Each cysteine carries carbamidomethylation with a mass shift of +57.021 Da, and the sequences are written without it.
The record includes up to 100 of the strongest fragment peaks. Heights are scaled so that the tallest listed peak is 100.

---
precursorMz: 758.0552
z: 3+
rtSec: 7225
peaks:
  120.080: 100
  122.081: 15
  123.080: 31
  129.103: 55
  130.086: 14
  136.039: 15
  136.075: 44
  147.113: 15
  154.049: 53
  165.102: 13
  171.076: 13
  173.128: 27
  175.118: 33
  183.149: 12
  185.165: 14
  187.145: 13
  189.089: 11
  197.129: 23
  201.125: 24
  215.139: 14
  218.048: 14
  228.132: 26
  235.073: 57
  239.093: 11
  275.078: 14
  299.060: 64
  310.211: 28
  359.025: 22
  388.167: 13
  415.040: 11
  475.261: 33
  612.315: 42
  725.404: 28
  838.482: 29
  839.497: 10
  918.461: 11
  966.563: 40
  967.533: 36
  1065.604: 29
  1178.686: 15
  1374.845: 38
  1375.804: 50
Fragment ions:
175.118 y1
475.261 y4
612.315 y5
725.404 y6
838.482 y7
966.563 y8
1065.604 y9
1178.686 y10
1374.845 y12
235.073 b2
171.076 b2-CH4SO
310.211 int PVL
120.080 imm. F
Call: SM[Oxidation]FCNLEPVLVQLIHSVNR (prob. 99%)
Modifications: oxidation on M2 | Monoisotopic mass: 2271.1504 Da | Intensity explained: 42% | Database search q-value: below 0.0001

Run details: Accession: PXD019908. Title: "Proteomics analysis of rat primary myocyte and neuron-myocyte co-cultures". The sample was obtained from Rattus norvegicus. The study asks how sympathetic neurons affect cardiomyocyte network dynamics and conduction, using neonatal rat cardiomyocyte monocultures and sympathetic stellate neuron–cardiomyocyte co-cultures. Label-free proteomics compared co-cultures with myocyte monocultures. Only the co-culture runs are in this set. Protease used: trypsin. For these measurements the instrument was Q Exactive.